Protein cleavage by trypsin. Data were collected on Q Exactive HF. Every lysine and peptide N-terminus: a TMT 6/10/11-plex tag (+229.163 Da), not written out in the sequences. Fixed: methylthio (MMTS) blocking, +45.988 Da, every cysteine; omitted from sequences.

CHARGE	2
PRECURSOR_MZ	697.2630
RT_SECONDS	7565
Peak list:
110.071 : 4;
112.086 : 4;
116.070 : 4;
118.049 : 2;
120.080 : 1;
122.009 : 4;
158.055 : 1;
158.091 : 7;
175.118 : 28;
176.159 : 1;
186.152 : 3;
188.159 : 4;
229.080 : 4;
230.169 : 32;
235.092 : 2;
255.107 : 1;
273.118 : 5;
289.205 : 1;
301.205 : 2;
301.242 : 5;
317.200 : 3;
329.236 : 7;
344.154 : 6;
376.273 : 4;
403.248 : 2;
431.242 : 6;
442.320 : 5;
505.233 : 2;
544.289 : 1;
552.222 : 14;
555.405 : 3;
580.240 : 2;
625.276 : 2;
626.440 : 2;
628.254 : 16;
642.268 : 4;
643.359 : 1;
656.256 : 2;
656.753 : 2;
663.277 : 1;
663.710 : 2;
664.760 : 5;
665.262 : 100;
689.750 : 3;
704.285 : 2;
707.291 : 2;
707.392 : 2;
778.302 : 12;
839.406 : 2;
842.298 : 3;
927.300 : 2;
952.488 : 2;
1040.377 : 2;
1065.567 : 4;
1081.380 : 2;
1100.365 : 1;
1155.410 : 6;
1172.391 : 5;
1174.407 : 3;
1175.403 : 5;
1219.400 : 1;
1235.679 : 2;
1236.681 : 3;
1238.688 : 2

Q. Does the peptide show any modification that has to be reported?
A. Yes. Reportable: oxidation on M4.

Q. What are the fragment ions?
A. [(175.118, "y1"), (552.222, "y4"), (317.200, "b1"), (431.242, "b2"), (580.240, "b3"), (842.298, "b5"), (1219.400, "b8"), (158.091, "y1-NH3"), (273.118, "y2-NH3"), (663.277, "b4-CH4SO"), (778.302, "b5-CH4SO"), (927.300, "b6-CH4SO"), (1040.377, "b7-CH4SO"), (1155.410, "b8-CH4SO"), (289.205, "a1"), (403.248, "a2"), (665.262, "p-CH4SO++"), (112.086, "immonium R-NH3"), (230.169, "cleaved tag")]

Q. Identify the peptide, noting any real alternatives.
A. SNCM[+15.9949]DCLDR
Match confidence: near certain, 99%
Other candidates: none